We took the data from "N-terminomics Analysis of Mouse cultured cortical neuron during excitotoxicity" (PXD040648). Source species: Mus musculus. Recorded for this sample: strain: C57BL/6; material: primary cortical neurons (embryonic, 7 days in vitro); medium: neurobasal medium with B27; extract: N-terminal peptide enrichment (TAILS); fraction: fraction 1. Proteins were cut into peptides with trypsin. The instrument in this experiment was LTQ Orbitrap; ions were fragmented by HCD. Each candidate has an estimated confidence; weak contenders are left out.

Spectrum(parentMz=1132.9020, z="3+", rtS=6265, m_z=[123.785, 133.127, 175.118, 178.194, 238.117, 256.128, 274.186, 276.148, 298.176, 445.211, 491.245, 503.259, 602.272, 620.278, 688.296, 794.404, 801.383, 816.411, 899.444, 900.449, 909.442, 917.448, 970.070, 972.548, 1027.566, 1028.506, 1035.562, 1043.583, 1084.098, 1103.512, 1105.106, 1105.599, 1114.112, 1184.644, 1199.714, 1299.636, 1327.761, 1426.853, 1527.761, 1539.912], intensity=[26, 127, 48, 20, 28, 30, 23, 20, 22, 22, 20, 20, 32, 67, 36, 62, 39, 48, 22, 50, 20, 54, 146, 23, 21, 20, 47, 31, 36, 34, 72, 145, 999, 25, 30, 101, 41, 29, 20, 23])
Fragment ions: y1 at 175.118; y2 at 274.186; y6 at 794.404; y7 at 909.442; y9 at 1103.512; y11 at 1299.636; b2 at 276.148; b5 at 491.245; b6 at 620.278; b8 at 816.411; b9 at 917.448; b6-H2O at 602.272; b9-H2O at 899.444; a1 at 133.127; PAS-H2O internal at 238.117; PAS internal at 256.128; PVT internal at 298.176
Best candidate: (me2+4)-QDAGSEPVTPASLAALQSDVQPVGHDYVEEVR
ID confidence: possible
Other candidates: nothing close
Observed mass: 3395.684 Da